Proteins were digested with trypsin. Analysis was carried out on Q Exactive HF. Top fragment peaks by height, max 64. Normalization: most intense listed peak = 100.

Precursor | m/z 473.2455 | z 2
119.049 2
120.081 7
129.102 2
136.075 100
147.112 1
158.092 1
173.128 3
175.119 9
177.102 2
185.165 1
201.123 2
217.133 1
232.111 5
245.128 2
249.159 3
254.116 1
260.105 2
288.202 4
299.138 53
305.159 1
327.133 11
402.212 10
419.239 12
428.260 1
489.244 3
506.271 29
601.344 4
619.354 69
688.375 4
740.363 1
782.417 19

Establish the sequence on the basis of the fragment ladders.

Neutral precursor mass: 944.476 Da, from m/z 473.2455 at charge 2+.

y ions, from the C-terminus, starting at water plus a proton (19.018):
y1 175.119: +156.101 = R
y3 419.239: +244.120 = a gap, perhaps F + P, or L/I + M
y4 506.271: +87.032 = S
y5 619.354: +113.083 = L/I
y6 782.417: +163.063 = Y
Subtracting the last y ion from MH+: 163.07 = Y

From these steps alone: YYLS<244.120>R. Mass does not tell L from I, so L stands for either.

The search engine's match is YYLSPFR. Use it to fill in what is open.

- PF: calculated 244.121, observed 244.120
Calculated mass 944.476 Da; observed 944.476 Da.

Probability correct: 99%
Fragment assignments: y1 175.119 | y3 419.239 | y4 506.271 | y5 619.354 | y6 782.417 | b2 327.133 | y1-17 158.092 | y2-17 305.159 | y3-17 402.212 | y4-17 489.244 | y4-17(2+) 245.128 | y5-18 601.344 | a2 299.138 | int(LS-28) 173.128 | int(LS) 201.123 | F immonium 120.081 | Y immonium 136.075